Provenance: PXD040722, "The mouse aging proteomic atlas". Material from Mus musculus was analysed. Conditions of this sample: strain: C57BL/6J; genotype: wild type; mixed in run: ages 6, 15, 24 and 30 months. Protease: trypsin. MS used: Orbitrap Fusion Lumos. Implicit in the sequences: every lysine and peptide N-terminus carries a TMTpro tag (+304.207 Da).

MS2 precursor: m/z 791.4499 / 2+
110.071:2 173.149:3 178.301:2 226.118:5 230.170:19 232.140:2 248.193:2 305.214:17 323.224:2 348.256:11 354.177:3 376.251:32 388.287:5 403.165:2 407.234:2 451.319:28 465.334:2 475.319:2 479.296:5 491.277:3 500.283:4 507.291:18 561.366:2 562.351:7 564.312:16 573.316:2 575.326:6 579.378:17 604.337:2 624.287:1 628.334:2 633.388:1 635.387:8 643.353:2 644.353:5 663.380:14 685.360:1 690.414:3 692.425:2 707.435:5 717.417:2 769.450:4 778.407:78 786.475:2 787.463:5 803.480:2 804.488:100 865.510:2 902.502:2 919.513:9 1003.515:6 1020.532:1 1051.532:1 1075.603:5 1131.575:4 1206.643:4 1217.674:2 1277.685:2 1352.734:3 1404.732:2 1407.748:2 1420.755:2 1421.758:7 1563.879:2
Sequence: AMGVDPQQK (prob. 99%)
PTMs: only the fixed ones
Elemental formula: C56[13C]14H118N14[15N]4O20S
Calculated mass: 1580.8842 Da
Share of listed intensity explained: 79%
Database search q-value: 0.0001
Taxon: Mus musculus
Neutral mass: 1580.885 Da
Peak identities: 226.118 is PQ internal; 305.214 is intact tag; 348.256 is a1; 354.177 is PQQ internal; 376.251 is b1; 403.165 is MGVD internal; 451.319 is y1; 479.296 is a2; 507.291 is b2; 561.366 is y2-H2O; 562.351 is y2-NH3; 564.312 is b3; 579.378 is y2; 635.387 is a4; 663.380 is b4; 690.414 is y3-NH3; 707.435 is y3; 778.407 is b5; 786.475 is y4-H2O; 787.463 is y4-NH3; 804.488 is y4; 919.513 is y5; 1003.515 is b7; 1075.603 is y7; 1131.575 is b8; 1206.643 is y8